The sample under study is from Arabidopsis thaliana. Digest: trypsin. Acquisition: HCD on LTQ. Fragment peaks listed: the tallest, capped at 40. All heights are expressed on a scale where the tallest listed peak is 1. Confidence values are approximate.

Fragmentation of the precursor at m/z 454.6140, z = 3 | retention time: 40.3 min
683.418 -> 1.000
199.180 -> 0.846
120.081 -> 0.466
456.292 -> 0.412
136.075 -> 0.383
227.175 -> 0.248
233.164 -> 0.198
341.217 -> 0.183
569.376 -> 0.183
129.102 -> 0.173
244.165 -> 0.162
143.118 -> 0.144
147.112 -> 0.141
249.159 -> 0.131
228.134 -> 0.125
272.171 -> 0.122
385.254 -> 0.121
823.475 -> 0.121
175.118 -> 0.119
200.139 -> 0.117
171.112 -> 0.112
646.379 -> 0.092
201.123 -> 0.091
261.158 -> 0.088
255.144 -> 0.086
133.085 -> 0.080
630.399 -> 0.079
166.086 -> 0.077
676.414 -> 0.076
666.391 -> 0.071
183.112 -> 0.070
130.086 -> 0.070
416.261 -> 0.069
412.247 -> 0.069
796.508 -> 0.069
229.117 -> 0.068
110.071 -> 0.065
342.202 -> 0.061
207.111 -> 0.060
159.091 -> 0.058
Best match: IGVVGLGGLGHVGVK
Confidence: 60%
Peak labels:
H immonium: 110.07
y1-H2O: 129.10
y1-NH3: 130.09
a2: 143.12
y1: 147.11
b2: 171.11
y9++: 412.25
y9: 823.48